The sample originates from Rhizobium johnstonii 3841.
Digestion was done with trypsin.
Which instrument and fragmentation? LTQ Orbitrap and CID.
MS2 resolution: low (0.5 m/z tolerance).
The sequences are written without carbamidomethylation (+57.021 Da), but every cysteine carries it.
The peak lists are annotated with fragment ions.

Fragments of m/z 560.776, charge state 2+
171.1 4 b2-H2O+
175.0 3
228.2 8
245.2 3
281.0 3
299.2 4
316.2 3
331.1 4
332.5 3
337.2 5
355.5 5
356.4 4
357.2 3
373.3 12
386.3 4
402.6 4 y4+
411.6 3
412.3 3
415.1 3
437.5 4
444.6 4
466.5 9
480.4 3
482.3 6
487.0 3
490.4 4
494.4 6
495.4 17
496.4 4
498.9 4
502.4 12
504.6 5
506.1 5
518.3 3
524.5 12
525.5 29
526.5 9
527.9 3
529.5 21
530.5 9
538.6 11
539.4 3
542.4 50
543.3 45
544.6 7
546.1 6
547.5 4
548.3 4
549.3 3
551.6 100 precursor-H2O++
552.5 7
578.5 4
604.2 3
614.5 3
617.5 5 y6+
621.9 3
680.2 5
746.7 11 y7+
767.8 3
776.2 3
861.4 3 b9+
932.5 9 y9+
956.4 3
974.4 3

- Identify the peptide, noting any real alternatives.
  STDAETNAALK
P(correct): 95%
Could also be: none found

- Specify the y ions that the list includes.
  y4, y6, y7 and y9.

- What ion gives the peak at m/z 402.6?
  It is y4+ at m/z 402.6: the last 4 residues (AALK), charge 1+.